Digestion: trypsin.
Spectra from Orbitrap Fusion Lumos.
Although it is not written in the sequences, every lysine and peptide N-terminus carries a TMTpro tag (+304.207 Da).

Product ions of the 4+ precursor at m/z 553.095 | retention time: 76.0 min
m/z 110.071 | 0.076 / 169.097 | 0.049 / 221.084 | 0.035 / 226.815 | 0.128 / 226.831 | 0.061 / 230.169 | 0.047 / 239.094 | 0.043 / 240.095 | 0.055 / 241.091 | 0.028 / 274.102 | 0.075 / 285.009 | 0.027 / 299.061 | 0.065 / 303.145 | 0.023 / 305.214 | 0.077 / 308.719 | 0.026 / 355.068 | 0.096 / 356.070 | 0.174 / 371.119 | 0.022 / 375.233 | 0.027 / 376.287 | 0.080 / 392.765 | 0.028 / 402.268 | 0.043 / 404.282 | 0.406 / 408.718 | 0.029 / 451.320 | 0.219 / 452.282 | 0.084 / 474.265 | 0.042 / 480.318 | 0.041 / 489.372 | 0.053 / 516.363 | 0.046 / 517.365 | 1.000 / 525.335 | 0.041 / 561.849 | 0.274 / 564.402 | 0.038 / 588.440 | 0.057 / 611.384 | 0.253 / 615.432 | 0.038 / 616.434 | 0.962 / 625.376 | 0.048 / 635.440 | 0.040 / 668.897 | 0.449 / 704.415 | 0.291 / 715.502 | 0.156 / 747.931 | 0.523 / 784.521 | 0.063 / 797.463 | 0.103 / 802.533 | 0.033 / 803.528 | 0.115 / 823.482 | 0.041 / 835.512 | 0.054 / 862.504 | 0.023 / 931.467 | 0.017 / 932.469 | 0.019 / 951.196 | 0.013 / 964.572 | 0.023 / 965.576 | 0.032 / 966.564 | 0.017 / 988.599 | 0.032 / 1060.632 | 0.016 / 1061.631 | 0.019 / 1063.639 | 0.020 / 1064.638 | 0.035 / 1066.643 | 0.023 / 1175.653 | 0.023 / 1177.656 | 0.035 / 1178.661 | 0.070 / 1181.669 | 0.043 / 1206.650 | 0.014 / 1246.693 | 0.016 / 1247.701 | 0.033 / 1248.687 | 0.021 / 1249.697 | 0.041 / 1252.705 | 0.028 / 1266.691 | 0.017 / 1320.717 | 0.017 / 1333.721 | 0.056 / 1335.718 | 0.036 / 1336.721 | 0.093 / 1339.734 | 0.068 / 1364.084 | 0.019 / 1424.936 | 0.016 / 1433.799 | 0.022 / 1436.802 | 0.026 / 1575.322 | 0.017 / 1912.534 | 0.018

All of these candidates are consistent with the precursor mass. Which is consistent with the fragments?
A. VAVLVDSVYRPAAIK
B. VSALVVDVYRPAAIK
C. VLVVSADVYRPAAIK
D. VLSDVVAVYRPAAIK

C.

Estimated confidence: 99%
Peak identities:
169.097	int PA
274.102	int SAD
305.214	whole tag
376.287	a1
402.268	y5(2+)
404.282	b1
451.320	y1
480.318	y6(2+)
489.372	a2
517.365	b2
561.849	y7(2+)
564.402	y2
588.440	a3
611.384	y8(2+)
616.434	b3
635.440	y3
668.897	y9(2+)
704.415	y10(2+)
715.502	b4
747.931	y11(2+)
784.521	b5-H2O
797.463	y12(2+)
802.533	b5
803.528	y5
823.482	b13(2+)
988.599	b7